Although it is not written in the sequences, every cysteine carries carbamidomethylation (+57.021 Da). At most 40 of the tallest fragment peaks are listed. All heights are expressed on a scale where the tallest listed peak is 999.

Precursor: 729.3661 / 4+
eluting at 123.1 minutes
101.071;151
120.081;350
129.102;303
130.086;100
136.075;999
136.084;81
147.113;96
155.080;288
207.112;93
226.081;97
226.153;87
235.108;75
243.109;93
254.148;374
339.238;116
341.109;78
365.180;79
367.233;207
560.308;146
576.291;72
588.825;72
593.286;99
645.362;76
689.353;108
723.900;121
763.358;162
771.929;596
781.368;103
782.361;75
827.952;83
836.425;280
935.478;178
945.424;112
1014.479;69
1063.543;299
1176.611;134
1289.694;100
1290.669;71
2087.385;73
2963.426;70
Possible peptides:
1. KSETFSTYADNQPGVLIQVFEGERAK (fairly high, 90%)
PTMs: none; Formula: C129H200N34O43; Theoretical neutral mass: 2913.4509 Da; Share of listed intensity explained: 81%; Measured neutral mass: 2913.435 Da; Order taken from the database: K1-F5, S6-T7, Y8-Q12, P13-V15, G22-A25
Peak annotations:
101.071;151 immonium Q
120.081;350 immonium F
129.102;303 y1-H2O
130.086;100 y1-NH3
136.075;999 immonium Y
136.084;81 unassigned
147.113;96 y1
155.080;288 int PG
207.112;93 int FS-CO
226.081;97 unassigned
226.153;87 unassigned
235.108;75 int FS
243.109;93 int NQ
254.148;374 int PGV
339.238;116 unassigned
341.109;78 unassigned
365.180;79 unassigned
367.233;207 int PGVL
560.308;146 y5
576.291;72 unassigned
588.825;72 y10++
593.286;99 b5
645.362;76 y11++
689.353;108 y6
723.900;121 unassigned
763.358;162 b7-H2O
771.929;596 y14++
781.368;103 b7
782.361;75 unassigned
827.952;83 unassigned
836.425;280 y7
935.478;178 y8
945.424;112 unassigned
1014.479;69 unassigned
1063.543;299 y9
1176.611;134 y10
1289.694;100 y11
1290.669;71 unassigned
2087.385;73 unassigned
2963.426;70 unassigned

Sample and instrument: The sample derives from Saccharomycopsis capsularis. Sample details: strain: NRRL Y-17639; genotype: wild type; material: cells; medium: YPD agar; time: vegetative growth, 3 days. The peptides come from proteins digested with trypsin. How were the spectra acquired? On Q Exactive, using HCD.